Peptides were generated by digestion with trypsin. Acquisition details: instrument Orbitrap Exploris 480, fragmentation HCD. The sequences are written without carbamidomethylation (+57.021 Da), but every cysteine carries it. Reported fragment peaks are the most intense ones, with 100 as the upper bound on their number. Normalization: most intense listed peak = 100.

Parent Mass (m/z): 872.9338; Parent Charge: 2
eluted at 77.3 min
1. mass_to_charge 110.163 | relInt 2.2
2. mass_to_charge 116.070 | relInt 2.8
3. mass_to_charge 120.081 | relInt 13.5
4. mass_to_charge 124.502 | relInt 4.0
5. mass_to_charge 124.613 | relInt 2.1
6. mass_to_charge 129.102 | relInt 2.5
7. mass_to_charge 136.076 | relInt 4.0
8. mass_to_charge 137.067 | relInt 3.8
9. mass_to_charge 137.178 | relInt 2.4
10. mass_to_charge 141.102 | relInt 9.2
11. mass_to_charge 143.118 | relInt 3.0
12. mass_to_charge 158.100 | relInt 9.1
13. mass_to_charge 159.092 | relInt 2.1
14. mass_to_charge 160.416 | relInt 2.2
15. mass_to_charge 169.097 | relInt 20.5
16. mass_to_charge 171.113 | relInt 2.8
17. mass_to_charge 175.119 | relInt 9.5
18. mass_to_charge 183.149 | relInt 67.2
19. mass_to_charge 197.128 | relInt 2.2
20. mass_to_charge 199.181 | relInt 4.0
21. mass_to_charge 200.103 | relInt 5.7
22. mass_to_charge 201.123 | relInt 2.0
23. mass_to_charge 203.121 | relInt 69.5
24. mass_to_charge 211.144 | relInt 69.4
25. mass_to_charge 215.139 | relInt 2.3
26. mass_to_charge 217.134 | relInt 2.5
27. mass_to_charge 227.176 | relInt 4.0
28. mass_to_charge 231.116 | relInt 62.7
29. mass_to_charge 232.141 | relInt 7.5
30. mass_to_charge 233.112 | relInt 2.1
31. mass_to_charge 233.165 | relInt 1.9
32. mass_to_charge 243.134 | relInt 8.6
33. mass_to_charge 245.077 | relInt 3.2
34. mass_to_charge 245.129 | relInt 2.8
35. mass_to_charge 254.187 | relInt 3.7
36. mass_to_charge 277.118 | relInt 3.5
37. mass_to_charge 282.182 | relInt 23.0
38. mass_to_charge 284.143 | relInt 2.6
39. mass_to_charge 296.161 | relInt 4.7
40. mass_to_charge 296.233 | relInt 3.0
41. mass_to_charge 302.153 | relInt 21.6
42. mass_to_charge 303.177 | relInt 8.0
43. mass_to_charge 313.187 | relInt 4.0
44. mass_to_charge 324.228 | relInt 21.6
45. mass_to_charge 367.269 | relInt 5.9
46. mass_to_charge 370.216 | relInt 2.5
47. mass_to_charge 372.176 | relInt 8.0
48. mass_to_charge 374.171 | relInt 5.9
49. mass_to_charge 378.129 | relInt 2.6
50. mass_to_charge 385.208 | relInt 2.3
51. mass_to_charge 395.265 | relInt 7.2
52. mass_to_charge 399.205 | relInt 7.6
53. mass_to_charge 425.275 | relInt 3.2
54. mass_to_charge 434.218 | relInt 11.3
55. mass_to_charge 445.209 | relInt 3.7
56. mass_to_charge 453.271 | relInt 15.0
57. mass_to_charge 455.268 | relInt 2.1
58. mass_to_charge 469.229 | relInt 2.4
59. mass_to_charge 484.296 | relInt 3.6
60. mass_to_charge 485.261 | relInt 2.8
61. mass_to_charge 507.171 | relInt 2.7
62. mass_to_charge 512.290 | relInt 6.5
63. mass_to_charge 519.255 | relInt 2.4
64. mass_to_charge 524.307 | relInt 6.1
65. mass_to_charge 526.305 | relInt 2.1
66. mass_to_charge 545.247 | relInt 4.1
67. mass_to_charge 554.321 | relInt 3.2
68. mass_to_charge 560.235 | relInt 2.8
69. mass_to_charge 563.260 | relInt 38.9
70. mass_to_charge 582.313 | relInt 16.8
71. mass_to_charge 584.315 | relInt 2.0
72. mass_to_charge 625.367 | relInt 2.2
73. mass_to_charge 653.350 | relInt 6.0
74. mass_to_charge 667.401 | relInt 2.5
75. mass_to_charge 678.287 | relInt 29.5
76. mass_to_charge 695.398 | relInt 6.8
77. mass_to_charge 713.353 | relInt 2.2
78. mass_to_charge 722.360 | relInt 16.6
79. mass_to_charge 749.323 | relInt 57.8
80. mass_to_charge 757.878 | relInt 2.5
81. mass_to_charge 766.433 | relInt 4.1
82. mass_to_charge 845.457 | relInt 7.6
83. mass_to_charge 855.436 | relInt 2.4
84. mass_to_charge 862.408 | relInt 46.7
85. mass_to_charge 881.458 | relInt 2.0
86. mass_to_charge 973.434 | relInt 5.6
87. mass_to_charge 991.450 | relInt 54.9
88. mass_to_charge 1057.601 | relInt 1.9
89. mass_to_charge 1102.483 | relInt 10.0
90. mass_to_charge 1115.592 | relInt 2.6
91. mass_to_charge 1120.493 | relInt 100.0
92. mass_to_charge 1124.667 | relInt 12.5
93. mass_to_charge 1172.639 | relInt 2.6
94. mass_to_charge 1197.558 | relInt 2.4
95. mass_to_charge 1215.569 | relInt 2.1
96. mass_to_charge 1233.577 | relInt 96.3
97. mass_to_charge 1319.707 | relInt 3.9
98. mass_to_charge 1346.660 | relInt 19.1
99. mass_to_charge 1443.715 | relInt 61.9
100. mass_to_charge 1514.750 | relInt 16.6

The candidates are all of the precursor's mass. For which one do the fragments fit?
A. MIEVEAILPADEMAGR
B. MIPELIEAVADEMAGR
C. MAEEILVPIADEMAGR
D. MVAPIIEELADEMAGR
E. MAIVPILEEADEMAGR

D
Matching the b and y ions to the spectrum gives 9 for A, 9 for B, 8 for C, 21 for D and 11 for E.

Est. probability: 99%
Ion assignments:
internal AP-CO: 141.102
internal VA-CO: 143.118
internal AP: 169.097
internal VA: 171.113
y1: 175.119
internal PI-CO: 183.149
internal II-CO: 199.181
a2: 203.121
internal PI: 211.144
internal IE-CO: 215.139
internal II: 227.176
b2: 231.116
y2: 232.141
internal IE: 243.134
internal DE: 245.077
internal API: 282.182
b3-H2O: 284.143
b3: 302.153
y3: 303.177
internal PII: 324.228
internal IEE: 372.176
internal APII: 395.265
b4: 399.205
y4: 434.218
internal PIIE: 453.271
a5: 484.296
internal IIEE: 485.261
b5: 512.290
y5-H2O: 545.247
y5: 563.260
internal PIIEE: 582.313
b6: 625.367
y6: 678.287
internal PIIEEL: 695.398
y13-H2O^2: 713.353
y13^2: 722.360
y7: 749.323
y14^2: 757.878
y8: 862.408
y9-H2O: 973.434
y9: 991.450
y10-H2O: 1102.483
y10: 1120.493
y11-H2O: 1215.569
y11: 1233.577
y12: 1346.660
y13: 1443.715
y14: 1514.750